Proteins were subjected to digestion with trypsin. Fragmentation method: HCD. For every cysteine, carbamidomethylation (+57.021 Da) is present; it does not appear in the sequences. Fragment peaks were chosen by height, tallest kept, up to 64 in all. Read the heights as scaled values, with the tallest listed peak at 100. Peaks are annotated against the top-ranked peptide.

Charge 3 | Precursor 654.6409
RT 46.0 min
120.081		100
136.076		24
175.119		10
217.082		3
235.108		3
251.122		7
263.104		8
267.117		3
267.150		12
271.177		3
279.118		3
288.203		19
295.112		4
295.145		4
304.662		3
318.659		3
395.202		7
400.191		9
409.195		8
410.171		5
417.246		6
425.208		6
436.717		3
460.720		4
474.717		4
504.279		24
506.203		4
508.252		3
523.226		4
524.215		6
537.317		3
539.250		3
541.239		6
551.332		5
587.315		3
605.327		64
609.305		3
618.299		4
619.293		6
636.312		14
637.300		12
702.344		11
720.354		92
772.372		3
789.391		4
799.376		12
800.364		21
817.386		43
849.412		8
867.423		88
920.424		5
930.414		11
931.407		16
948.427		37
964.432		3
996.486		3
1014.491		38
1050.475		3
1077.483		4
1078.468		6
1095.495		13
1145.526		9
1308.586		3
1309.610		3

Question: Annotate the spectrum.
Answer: y1 175.119 | y2 288.203 | y3 417.246 | y4 504.279 | y5 605.327 | y6 720.354 | y7 867.423 | y8 1014.491 | y9 1145.526 | y10 1308.586 | b5 541.239 | b7 817.386 | b7++ 409.195 | b8 948.427 | b8++ 474.717 | b9 1095.495 | y2-NH3 271.177 | y5-H2O 587.315 | y6-H2O 702.344 | y7-H2O 849.412 | y7-H2O++ 425.208 | y8-H2O 996.486 | b5-H2O 523.226 | b5-NH3 524.215 | b6-H2O 636.312 | b6-NH3 637.300 | b6-H2O++ 318.659 | b7-H2O 799.376 | b7-NH3 800.364 | b7-H2O++ 400.191 | b8-H2O 930.414 | b8-NH3 931.407 | b9-H2O 1077.483 | b9-NH3 1078.468 | b9-H2O++ 539.250 | a7 789.391 | N[Deamidated]T internal 217.082 | FN[Deamidated]-CO internal 235.108 | MF-CO internal 251.122 | FN[Deamidated] internal 263.104 | YM-CO internal 267.117 | FF-CO internal 267.150 | MF internal 279.118 | YM internal 295.112 | FF internal 295.145 | FFN[Deamidated] internal 410.171 | imm(F) 120.081 | imm(Y) 136.076

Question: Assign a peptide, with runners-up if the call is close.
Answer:
1. QSTHSIYMFFN[Deamidated]TSELR, probability 99%

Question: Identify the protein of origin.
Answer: Transforming growth factor beta-1 proprotein (TGFB1, P01137), residues 126 to 141.

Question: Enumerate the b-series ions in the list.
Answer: b5, b7, b8 and b9.

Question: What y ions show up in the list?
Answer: y1, y2, y3, y4, y5, y6, y7, y8, y9 and y10.

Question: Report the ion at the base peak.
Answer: The peak at m/z 120.081 is the ion imm(F), which here means the immonium ion of phenylalanine.